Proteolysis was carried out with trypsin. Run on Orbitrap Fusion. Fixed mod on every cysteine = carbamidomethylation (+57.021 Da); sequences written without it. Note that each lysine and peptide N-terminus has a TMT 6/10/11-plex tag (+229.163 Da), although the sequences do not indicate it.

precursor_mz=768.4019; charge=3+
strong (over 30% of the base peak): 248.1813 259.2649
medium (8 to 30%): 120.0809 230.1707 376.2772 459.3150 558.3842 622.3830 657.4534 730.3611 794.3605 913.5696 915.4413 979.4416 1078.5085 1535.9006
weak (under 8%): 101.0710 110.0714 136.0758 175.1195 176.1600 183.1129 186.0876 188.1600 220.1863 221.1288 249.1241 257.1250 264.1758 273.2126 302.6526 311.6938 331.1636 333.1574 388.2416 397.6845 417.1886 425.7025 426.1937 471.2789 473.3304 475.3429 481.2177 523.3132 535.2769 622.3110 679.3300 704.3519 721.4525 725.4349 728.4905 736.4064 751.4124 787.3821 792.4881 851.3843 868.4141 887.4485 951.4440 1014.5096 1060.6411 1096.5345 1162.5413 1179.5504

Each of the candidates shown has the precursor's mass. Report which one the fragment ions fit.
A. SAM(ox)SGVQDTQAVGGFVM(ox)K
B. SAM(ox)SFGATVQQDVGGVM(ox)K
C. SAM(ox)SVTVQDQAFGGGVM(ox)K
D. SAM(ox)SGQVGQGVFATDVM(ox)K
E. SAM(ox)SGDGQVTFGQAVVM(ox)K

Candidate E. Matched b and y ion counts: 8 for A, 7 for B, 7 for C, 8 for D and 15 for E.

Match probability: 90%
Explained peaks: Q immonium = 101.0710, F immonium = 120.0809, intact tag = 230.1707, int(GQA) = 257.1250, y3²⁺ = 311.6938, int(FGQ) = 333.1574, y1 = 376.2772, b2 = 388.2416, y2-CH4SO = 459.3150, b3-CH4SO = 471.2789, y2 = 523.3132, b3 = 535.2769, y3-CH4SO = 558.3842, b4 = 622.3110, y3 = 622.3830, y4-CH4SO = 657.4534, b5 = 679.3300, y4 = 721.4525, y5-CH4SO = 728.4905, b6-CH4SO = 730.3611, b7-CH4SO = 787.3821, y5 = 792.4881, b6 = 794.3605, b7 = 851.3843, y7-CH4SO = 913.5696, b8-CH4SO = 915.4413, a8 = 951.4440, b8 = 979.4416, b9-CH4SO = 1014.5096, y8-CH4SO = 1060.6411, b9 = 1078.5085, b10-NH3 = 1162.5413, b10 = 1179.5504